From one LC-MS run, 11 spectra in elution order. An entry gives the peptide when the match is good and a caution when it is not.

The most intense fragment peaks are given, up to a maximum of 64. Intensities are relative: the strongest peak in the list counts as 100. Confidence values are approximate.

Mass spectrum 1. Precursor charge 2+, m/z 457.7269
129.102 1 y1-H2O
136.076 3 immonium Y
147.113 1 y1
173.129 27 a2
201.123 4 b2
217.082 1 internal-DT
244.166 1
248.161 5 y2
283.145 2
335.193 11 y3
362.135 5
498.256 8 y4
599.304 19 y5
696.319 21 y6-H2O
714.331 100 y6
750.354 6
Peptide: SLDTYSTK, 99%
Molecular formula: C39H63N9O16 | Theoretical neutral mass: 913.4393 Da | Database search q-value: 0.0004 | Order not fixed by the main ion series: S1-L2

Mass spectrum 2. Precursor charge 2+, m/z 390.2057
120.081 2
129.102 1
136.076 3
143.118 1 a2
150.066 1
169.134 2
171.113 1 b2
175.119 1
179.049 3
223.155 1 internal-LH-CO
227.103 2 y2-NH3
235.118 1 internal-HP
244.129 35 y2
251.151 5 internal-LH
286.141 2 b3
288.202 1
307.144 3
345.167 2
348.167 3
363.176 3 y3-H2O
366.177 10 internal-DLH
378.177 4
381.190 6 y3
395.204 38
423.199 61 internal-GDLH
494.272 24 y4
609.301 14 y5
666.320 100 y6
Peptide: IGDLHPQ, 99%
Molecular formula: C34H54N10O11 | Theoretical neutral mass: 778.3974 Da | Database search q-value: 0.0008 | Order not fixed by the main ion series: P6-Q7

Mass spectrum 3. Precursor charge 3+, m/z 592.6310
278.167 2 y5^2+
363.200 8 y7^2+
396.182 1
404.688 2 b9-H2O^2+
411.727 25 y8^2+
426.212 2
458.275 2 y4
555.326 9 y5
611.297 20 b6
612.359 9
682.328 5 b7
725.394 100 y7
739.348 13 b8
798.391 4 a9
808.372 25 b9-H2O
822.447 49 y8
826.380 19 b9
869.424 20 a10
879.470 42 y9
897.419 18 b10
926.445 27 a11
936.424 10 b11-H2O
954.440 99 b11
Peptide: RGPNGEAGSAGPP(+15.99)GPP(+15.99)GLR, 75% / something unlisted, 25%

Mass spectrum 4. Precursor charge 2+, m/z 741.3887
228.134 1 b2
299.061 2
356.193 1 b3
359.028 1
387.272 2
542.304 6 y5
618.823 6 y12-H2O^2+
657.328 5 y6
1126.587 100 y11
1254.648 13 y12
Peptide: QVQPSATLDAAQPR, 90%
Molecular formula: C62H104N20O22 | Theoretical neutral mass: 1480.7634 Da | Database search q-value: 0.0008 | Order not fixed by the main ion series: Q1-V2, P4-L8, A10-R14

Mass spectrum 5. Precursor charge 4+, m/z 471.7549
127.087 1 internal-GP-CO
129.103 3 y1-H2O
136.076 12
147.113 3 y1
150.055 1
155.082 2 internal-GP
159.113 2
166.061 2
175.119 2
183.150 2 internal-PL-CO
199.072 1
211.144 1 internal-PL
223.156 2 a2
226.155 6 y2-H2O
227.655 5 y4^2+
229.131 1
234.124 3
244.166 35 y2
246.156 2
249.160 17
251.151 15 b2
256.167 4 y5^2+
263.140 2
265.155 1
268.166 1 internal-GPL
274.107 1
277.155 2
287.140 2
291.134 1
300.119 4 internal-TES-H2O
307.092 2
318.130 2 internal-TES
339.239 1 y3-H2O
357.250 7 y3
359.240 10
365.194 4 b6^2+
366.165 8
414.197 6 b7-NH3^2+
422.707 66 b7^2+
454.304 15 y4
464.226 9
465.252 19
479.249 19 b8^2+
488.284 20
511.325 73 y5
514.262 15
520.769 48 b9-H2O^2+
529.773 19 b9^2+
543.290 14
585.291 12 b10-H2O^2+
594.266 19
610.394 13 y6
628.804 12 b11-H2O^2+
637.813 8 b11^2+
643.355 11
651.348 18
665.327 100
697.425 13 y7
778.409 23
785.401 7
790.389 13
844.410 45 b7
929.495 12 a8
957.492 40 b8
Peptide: LHINHNN(+0.98)LTESVGPLPK, 90% / LHIN(+0.98)HNNLTESVGPLPK, 5%
Molecular formula: C83H134N24O26 | Theoretical neutral mass: 1882.9901 Da | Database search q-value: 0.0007 | Order not fixed by the main ion series: L1-H2, I3-N6

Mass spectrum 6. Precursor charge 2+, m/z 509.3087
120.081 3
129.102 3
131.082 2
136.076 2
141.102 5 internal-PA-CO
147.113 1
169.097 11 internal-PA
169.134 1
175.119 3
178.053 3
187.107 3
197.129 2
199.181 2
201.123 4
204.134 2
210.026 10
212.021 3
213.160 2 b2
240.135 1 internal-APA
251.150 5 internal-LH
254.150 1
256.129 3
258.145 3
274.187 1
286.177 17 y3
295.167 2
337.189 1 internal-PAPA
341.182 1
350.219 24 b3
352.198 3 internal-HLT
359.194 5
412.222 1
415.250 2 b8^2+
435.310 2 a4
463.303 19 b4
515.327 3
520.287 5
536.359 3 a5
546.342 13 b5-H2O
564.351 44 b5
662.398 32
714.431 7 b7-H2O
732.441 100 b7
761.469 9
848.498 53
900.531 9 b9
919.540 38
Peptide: VLHLTPAPAV, 99%
Molecular formula: C48H80N12O12 | Theoretical neutral mass: 1016.6019 Da | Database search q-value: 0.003 | Order not fixed by the main ion series: V1-L2, P6-A7

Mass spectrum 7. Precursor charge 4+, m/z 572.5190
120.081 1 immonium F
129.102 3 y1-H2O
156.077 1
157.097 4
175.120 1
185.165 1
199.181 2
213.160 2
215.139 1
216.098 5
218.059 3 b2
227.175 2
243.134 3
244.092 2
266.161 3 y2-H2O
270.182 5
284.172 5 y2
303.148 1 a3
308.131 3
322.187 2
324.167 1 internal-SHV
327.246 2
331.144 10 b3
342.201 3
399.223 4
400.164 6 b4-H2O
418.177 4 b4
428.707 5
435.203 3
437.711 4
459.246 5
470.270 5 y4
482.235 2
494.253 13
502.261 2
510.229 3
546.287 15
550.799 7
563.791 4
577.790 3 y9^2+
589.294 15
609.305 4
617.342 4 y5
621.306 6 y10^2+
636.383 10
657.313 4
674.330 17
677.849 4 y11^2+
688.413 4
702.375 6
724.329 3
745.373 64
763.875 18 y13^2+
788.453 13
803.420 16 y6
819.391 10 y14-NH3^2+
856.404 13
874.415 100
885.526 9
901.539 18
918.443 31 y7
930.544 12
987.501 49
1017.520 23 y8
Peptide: C(+57.02)GLSQSQGN(+0.98)LSHVDWFSVHK, 90%
Molecular formula: C99H147N29O32S | Theoretical neutral mass: 2286.0488 Da | Order not fixed by the main ion series: C1-G2, Q5-Q7, G8-N9, S17-V18, H19-K20

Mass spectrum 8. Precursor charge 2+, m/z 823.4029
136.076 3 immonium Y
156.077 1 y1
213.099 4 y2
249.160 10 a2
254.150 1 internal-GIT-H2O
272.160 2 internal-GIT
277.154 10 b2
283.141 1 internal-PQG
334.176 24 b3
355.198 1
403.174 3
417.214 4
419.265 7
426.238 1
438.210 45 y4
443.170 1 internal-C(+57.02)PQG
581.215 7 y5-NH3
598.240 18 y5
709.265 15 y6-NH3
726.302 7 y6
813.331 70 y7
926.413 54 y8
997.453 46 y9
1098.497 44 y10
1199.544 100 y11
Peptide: LYGITTALSQC(+57.02)PQGH, 99%
Molecular formula: C71H112N20O23S | Theoretical neutral mass: 1644.7930 Da | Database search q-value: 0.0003 | Order not fixed by the main ion series: L1-Y2, P12-Q13

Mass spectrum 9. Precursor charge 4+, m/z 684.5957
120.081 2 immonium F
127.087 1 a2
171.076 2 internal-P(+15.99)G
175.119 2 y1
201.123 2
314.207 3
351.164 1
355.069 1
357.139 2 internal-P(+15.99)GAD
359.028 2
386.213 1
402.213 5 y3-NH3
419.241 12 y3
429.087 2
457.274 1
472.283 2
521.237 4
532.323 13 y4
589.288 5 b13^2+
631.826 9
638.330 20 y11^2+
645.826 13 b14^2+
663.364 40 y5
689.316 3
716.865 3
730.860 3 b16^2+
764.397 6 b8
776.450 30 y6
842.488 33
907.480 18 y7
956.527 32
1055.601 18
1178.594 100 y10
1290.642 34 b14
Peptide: GPP(+15.99)GRP(+15.99)GLP(+15.99)GADGLP(+15.99)GPP(+15.99)GTMLMLPFR, 15% / GP(+15.99)P(+15.99)GRPGLP(+15.99)GADGLP(+15.99)GPP(+15.99)GTMLMLPFR, 10% / GP(+15.99)PGRP(+15.99)GLP(+15.99)GADGLP(+15.99)GPP(+15.99)GTMLMLPFR, 10% / something unlisted, 65%

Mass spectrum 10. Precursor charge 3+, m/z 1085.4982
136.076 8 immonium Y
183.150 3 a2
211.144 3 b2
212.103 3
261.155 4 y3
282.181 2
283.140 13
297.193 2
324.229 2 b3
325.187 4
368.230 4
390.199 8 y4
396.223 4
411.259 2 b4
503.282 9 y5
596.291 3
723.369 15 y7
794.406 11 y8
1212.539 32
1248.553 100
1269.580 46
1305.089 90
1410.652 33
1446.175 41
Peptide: PILSDSSC(+57.02)KSAYP(+15.99)GQITSNMFC(+57.02)AGYLEGGK, 75% / PILSDSSC(+57.02)KSAYPGQITSNM(+15.99)FC(+57.02)AGYLEGGK, 10%

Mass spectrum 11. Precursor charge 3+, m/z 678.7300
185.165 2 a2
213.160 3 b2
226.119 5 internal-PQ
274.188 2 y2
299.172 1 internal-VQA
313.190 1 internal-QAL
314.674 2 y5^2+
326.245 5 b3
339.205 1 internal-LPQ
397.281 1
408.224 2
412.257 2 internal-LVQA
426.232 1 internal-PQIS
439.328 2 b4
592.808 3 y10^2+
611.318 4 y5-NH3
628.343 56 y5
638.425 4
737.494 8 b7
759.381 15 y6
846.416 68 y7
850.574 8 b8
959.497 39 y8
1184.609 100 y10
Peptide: VLLLVQALPQISMPQEVR, 99%
Molecular formula: C92H160N24O25S | Theoretical neutral mass: 2033.1707 Da | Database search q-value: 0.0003 | Order not fixed by the main ion series: V1-L2, V5-A7, P9-Q10, P14-E16, V17-R18

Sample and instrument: Organism: Homo sapiens. The study asks whether the tumor extracellular matrix directly educates tumor-associated macrophage phenotypes in ovarian cancer omental metastasis. Patient metastatic tissues were decellularized, and their ECM composition was profiled by ECM-focused proteomics; these profiles were grouped into ECM composition groups and related to disease score and immune cell counts. Monocytes were then cultured on the decellularized tissues. Recorded for this sample: clinical group: ovarian cancer metastasis; extract: ECM enrichment, urea solubilization, trypsin digest. Protease for the digest: trypsin. Spectra from Q Exactive.